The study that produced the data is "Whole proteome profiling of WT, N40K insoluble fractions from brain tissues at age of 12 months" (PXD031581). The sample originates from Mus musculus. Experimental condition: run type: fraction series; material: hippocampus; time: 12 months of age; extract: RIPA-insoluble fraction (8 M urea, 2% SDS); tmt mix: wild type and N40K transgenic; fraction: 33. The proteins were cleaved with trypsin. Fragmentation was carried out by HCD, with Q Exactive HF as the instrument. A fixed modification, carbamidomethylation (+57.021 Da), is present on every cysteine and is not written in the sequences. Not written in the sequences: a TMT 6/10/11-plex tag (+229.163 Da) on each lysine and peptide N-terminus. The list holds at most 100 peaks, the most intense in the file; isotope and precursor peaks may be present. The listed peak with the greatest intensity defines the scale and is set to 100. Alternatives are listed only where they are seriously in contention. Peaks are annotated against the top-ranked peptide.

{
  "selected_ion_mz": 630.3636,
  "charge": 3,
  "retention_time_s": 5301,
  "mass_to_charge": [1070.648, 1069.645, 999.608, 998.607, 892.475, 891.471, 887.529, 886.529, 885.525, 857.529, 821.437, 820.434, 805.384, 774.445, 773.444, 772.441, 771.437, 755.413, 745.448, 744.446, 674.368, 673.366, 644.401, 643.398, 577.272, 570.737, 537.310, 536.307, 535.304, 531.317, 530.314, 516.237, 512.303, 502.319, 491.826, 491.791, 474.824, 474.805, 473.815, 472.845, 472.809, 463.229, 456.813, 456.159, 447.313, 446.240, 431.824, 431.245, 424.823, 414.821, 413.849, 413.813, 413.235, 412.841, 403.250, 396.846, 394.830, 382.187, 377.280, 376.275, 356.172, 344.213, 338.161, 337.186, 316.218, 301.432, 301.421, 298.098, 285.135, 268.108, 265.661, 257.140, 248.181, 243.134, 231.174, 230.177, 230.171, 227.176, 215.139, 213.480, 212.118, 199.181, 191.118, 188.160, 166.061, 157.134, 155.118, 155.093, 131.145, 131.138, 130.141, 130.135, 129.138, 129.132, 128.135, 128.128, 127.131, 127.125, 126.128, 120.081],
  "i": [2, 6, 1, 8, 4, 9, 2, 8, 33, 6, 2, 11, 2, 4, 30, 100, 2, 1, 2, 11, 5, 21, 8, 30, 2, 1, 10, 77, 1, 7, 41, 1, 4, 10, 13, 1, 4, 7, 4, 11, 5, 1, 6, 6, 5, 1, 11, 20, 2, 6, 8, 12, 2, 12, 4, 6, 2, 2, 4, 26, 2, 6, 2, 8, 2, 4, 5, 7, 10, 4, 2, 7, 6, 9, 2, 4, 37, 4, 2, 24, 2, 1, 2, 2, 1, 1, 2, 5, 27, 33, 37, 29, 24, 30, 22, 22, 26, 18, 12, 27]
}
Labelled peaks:
y1: 376.28
y2: 536.31
y3: 673.37
y3(2+): 337.19
y4: 820.43
y5: 891.47
y5(2+): 446.24
b1: 344.21
b2: 431.25
b3: 530.31
b4: 643.40
b5: 772.44
b6: 885.53
b7: 998.61
b8: 1069.65
b2-H2O: 413.24
b3-H2O: 512.30
b5-NH3: 755.41
a1: 316.22
a2: 403.25
a3: 502.32
a5: 744.45
a6: 857.53
int(II-CO): 199.18
int(LE-CO): 215.14
int(II): 227.18
int(LE): 243.13
int(FH-CO): 257.14
int(FH): 285.14
int(HC): 298.10
int(AFH): 356.17
F immonium: 120.08
cleaved tag: 230.17
reporter: 126.13
reporter: 127.13
reporter: 127.13
reporter: 128.13
reporter: 128.14
reporter: 129.13
reporter: 129.14
reporter: 130.14
reporter: 130.14
reporter: 131.14
reporter: 131.15
cleaved tag iso1: 231.17
y1 iso1: 377.28
b3 iso1: 531.32
y2 iso1: 537.31
b4 iso1: 644.40
y3 iso1: 674.37
a5 iso1: 745.45
b5 iso1: 773.44
b5 iso2: 774.45
y4 iso1: 821.44
b6 iso1: 886.53
b6 iso2: 887.53
y5 iso1: 892.48
b7 iso1: 999.61
b8 iso1: 1070.65
Possible peptides:
* NSVLEIIAFHCK (high)
PTMs: only the fixed ones | Chemical formula: C80[13C]8H143N19[15N]2O22S | Explained intensity: 82% | Bonds covered: 11 of 11 | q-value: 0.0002 | Source protein: Transient receptor potential cation channel subfamily V member 2 (Trpv2, Q9WTR1) | Order not shown by the fragments: none